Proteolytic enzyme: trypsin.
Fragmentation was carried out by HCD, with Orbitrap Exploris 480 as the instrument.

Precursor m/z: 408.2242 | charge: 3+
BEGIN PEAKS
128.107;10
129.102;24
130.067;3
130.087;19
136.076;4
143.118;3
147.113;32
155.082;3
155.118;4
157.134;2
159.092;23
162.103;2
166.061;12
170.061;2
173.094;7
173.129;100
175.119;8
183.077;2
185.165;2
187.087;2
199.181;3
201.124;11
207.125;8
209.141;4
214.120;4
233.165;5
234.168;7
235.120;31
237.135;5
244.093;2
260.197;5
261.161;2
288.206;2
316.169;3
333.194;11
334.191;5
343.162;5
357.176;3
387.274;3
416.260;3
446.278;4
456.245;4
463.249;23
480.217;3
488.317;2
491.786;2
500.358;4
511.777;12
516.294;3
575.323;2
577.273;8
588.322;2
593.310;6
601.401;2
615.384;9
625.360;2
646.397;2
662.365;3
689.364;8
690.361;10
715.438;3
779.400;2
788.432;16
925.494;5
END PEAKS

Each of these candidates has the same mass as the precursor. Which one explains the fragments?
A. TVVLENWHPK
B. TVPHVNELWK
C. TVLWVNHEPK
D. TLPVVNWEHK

The answer is TVPHVNELWK, option B.

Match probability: 99%
Ions assigned: 173.129: a2, 147.113: y1, 235.120: int. PH, 129.102: y1-H2O, 463.249: y7^2+, 159.092: imm W, 130.087: y1-NH3, 788.432: y6, 511.777: y8^2+, 201.124: b2, 333.194: y2, 690.361: int. PHVNEL, 689.364: y5, 577.273: int. PHVNE, 207.125: int. PH-CO, 925.494: y7, 334.191: int. VPH, 343.162: int. VNE, 237.135: int. HV, 209.141: int. HV-CO, 214.120: int. VN, 456.245: int. VNEL, 446.278: y3, 357.176: int. NEL, 316.169: y2-NH3, 516.294: b5-H2O, 244.093: int. NE, 575.323: y4